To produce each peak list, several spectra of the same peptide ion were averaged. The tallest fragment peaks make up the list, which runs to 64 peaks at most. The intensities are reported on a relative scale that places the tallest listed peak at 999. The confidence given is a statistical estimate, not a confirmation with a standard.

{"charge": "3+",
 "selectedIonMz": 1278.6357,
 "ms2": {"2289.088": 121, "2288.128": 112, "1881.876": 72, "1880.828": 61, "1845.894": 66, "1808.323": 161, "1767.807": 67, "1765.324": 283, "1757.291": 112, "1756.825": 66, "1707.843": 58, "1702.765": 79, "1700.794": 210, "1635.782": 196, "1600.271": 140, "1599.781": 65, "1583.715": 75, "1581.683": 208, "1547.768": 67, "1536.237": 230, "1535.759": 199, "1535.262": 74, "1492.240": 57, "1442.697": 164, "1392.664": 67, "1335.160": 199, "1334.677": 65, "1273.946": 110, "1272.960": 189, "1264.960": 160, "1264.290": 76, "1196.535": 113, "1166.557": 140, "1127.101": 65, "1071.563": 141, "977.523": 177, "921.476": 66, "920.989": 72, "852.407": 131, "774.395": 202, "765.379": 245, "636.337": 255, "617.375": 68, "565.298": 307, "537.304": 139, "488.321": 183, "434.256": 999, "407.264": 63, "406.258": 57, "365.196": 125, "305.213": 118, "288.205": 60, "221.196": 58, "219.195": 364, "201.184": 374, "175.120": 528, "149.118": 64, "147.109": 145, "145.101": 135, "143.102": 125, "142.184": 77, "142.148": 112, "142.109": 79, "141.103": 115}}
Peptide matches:
1) (itraq8)-EMAESVTNPQRPPVIWIGAQEC(cam)TGC(cam)TESLLR, 0.99
Monoisotopic mass: 3832.8853 Da
Protein match: Hydrogenase-2 small chain (hybO, P69741)
Location: 38-68
Protein's organism: Escherichia coli
Stretches of unproven order: V6-N8, P9-R11, P12-V14, W16-I17, G18-E21, C22-T26, S28-L29
Fragment annotation:
y1: 175.12
y2: 288.21
whole tag: 305.21
a1: 406.26
internal PPVI: 407.26
b1: 434.26
y4: 488.32
a2: 537.30
b2: 565.30
y5: 617.38
b3: 636.34
b4: 765.38
b11^2: 774.40
b5: 852.41
b14^2: 920.99
b14^2 iso1: 921.48
b15^2: 977.52
b17^2: 1127.10
b8: 1166.56
y10: 1196.54
p-17^3: 1272.96
y23^2: 1334.68
y23^2 iso1: 1335.16
y27^2: 1535.26
y27^2 iso1: 1535.76
y27^2 iso2: 1536.24
b11: 1547.77
y14: 1581.68
y28^2: 1599.78
b26-18^2: 1600.27
y30^2: 1700.79
b29-17^2: 1765.32
y16: 1880.83

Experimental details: Sample species: Escherichia coli. The peptide ions were fragmented by HCD.